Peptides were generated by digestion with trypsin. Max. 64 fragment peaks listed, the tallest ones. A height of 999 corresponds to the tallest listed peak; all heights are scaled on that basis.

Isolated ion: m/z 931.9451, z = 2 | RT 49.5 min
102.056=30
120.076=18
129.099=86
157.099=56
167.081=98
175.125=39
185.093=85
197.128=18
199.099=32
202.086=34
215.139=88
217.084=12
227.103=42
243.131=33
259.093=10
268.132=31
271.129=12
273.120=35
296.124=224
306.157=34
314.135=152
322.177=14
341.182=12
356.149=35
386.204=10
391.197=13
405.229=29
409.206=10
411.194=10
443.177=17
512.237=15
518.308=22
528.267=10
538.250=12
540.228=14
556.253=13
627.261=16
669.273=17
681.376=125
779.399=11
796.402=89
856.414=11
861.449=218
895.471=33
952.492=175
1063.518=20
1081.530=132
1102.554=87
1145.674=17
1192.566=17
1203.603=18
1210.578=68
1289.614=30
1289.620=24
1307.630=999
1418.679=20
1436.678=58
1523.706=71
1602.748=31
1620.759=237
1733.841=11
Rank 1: ELPSEPEEGVDYLVMR
Est. probability: 0.99
Not ruled out: -
PTMs: none
Molecular formula: C81H127N19O29S
Calculated mass: 1861.8768 Da
Precursor error: -0.6 ppm
Bonds covered: 14 of 15
Residues the ladder does not order: M15-R16
Fragment matches: y2+ 306.157; y3+ 405.229; y4+ 518.308; y5+ 681.376; y6+ 796.402; y7+ 895.471; y8+ 952.492; y9+ 1081.530; y10+ 1210.578; y11+ 1307.630; y12+ 1436.678; y13+ 1523.706; y14+ 1620.759; y15+ 1733.841; b2+ 243.131; y9-H2O+ 1063.518; y10-H2O+ 1192.566; y11-H2O+ 1289.620; y14-H2O+ 1602.748; b3-H2O+ 322.177; b4-H2O+ 409.206; b5-H2O+ 538.250; a1+ 102.056; a2+ 215.139; int(GV) 157.099; int(PS-H2O) 167.081; int(PS) 185.093; int(SE) 217.084; int(EP) 227.103; int(EE) 259.093; int(PSE-H2O) 296.124; int(PSE) 314.135; int(SEPE) 443.177; int(PEEGV) 512.237; int(PSEPE) 540.228; int(PEEGVD) 627.261; int(PSEPEE) 669.273